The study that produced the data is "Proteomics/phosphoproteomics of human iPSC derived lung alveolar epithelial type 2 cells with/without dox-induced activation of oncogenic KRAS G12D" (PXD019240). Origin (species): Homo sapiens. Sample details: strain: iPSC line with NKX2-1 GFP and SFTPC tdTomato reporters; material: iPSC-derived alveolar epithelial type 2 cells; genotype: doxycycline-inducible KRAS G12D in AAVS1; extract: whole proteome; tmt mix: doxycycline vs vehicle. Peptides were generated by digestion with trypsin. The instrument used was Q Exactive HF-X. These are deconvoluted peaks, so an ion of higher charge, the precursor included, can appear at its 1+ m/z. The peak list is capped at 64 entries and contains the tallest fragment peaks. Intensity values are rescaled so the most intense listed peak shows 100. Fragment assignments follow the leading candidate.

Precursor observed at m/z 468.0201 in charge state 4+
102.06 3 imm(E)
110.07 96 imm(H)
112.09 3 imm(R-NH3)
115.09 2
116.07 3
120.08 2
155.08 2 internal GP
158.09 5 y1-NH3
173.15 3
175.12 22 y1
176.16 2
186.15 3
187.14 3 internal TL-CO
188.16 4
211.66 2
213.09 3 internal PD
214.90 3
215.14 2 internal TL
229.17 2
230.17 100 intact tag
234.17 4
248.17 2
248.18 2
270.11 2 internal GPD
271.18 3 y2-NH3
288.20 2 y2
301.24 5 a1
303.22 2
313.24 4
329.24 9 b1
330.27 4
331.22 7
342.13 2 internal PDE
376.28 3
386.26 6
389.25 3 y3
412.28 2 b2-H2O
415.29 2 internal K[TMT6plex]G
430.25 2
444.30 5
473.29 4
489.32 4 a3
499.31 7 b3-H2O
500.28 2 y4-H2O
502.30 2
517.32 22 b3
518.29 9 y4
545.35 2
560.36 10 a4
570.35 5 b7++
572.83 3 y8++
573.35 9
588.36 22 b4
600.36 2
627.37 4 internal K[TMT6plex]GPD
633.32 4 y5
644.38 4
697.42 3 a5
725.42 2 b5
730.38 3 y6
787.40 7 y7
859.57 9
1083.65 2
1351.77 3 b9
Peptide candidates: {"[TMT6plex]-VTSAHK[TMT6plex]GPDETLR": 0.99}
PTMs: a TMT 6/10/11-plex tag on the N-terminus and a TMT 6/10/11-plex tag on K6
Calculated mass: 1868.0522 Da
Mass error: -0.5 ppm
Intensity explained: 79%
Bond coverage: 11 of 12
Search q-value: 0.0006
Observed mass: 1868.051 Da
Order not fixed by the main ion series: T2-S3